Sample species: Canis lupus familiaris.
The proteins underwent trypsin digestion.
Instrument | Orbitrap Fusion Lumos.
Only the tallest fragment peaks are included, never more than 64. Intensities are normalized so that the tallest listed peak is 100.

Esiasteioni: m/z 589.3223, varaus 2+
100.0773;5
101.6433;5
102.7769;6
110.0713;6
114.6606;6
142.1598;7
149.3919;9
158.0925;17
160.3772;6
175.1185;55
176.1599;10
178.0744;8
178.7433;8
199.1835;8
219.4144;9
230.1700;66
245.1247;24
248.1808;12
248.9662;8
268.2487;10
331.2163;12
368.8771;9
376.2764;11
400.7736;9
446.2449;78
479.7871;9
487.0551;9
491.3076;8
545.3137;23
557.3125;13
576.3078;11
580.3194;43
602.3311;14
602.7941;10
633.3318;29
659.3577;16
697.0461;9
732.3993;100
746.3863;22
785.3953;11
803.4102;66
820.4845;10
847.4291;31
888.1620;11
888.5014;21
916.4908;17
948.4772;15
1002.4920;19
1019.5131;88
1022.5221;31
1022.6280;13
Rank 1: [TMT6plex]-TDVGGSGLSR
Estimated confidence: very strong, 99%
Elemental formula: C45[13C]4H85N14[15N]O18
Monoisotopic mass: 1176.6302 Da
Precursor mass error: -0.1 ppm
From protein: Isobutyryl-CoA dehydrogenase, mitochondrial (ACAD8, A0A8C0RA88)
Position in protein: 90-99
Order not shown by the fragments: none
Peak annotations:
  158.0925 y1-17
  175.1185 y1
  230.1700 intact tag
  245.1247 y2-17
  331.2163 b1
  446.2449 b2
  545.3137 b3
  576.3078 y6
  580.3194 precursor-18(2+)
  602.3311 b4
  633.3318 y7
  659.3577 b5
  732.3993 y8
  746.3863 b6
  785.3953 b7-18
  803.4102 b7
  847.4291 y9
  888.5014 a8
  916.4908 b8